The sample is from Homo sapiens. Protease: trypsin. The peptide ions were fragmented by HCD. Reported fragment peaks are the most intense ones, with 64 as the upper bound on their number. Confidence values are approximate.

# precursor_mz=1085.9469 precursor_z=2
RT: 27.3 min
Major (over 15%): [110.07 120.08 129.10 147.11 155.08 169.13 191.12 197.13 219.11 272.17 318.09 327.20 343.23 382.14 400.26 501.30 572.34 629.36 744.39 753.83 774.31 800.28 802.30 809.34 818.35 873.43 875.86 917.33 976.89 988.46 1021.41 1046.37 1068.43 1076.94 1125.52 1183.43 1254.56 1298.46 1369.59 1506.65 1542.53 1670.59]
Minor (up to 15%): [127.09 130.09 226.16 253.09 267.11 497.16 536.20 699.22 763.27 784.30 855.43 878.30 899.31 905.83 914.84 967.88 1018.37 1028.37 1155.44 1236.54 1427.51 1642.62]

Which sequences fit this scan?
FASDDEHDEHDEN(deam)GATGPVK
Estimated confidence: 99%

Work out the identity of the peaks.
imm. H 110.07
imm. F 120.08
int GP-CO 127.09
y1-H2O 129.10
y1-NH3 130.09
y1 147.11
int GP 155.08
int PV-CO 169.13
a2 191.12
int PV 197.13
b2 219.11
int HD 253.09
int EH 267.11
int SDD 318.09
y3 343.23
int DEH 382.14
y4 400.26
int DDEH 497.16
y5 501.30
b5 536.20
y6 572.34
y7 629.36
y8 744.39
y14++ 753.83
a7 774.31
b7-H2O 784.30
b14++ 800.28
b7 802.30
y15-H2O++ 809.34
y15++ 818.35
y9-H2O 855.43
y9 873.43
y16++ 875.86
b8-H2O 899.31
b17-H2O++ 905.83
b17++ 914.84
b8 917.33
y18-H2O++ 967.88
y18++ 976.89
y10 988.46
a9 1018.37
b9 1046.37
precursor-H2O++ 1076.94
y11 1125.52
a10 1155.44
b10 1183.43
y12-H2O 1236.54
y12 1254.56
b11 1298.46
y13 1369.59
b12 1427.51
y14 1506.65
b13 1542.53
b15 1670.59

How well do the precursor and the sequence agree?
Taking 1085.9434 as the calculated m/z, the error equals +3.2 ppm.

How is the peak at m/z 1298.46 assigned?
The identity of the m/z 1298.46 peak is b11: the first 11 residues (FASDDEHDEHD), charge 1+.

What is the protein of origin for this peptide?
Lupus La protein (SSB, P05455), residues 364 to 383.